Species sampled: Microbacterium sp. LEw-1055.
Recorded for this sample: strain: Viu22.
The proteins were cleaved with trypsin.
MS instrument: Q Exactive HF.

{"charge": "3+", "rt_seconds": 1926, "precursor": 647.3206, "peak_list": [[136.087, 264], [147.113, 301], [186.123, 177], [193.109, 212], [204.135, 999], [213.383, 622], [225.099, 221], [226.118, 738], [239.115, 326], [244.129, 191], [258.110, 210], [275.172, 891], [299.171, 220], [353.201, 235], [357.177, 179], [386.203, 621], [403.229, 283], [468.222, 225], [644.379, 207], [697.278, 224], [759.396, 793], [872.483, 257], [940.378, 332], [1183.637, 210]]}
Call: AATHSGGDAGDKLDAAVQAGK
Conf.: high, 99%
Could also be: none
Mods: none
Chemical formula: C79H130N26O31
Error: +0.2 ppm
Cleavages seen: 11 of 20
Neutral mass: 1938.940 Da
Residues whose order the peaks leave open: A1-T3, H4-S5, G6-D8, A9-D11, A15-V17
What each peak is: 147.113 y1, 186.123 y2-H2O, 204.135 y2, 225.099 internal-HS, 226.118 b3-H2O, 239.115 internal-TH, 244.129 b3, 258.110 internal-DAA, 275.172 y3, 299.171 internal-AVQ, 357.177 internal-DAAV, 386.203 y4-NH3, 403.229 y4, 468.222 b5, 644.379 y7, 697.278 b8, 759.396 y8, 872.483 y9, 940.378 b11